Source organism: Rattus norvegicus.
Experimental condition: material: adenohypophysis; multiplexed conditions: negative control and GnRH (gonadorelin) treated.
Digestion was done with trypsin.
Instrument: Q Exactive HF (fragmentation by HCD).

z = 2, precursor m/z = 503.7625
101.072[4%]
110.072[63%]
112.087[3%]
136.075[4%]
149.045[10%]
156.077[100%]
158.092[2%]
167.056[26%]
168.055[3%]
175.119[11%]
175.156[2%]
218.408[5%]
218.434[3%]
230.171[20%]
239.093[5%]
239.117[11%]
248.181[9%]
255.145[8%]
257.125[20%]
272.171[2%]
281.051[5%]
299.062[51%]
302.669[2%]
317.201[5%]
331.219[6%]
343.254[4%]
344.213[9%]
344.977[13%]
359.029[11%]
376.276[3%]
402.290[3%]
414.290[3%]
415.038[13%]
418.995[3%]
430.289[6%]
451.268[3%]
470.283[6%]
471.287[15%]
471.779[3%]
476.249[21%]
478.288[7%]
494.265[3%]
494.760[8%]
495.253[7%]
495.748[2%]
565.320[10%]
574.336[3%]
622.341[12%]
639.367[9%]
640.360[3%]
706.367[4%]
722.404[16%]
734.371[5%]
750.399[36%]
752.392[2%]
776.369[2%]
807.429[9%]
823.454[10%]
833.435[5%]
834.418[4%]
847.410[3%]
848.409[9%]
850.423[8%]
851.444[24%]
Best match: (+229.16)-TFSGQTH
P(correct): 0.98
PTMs: a TMT 6/10/11-plex tag on the N-terminus | Formula: C41[13C]4H68N11[15N]O14 | Theoretical neutral mass: 1005.5082 Da | Neutral mass: 1005.510 Da | Order not shown by the fragments: none
Peak identities:
156.077  y1
257.125  y2
331.219  b1
478.288  b2
565.320  b3
622.341  b4
750.399  b5
851.444  b6
239.117  y2-H2O
833.435  b6-H2O
834.418  b6-NH3
722.404  a5
823.454  a6
494.760  precursor-H2O++
495.253  precursor-NH3++
101.072  immonium Q
110.072  immonium H
230.171  whole tag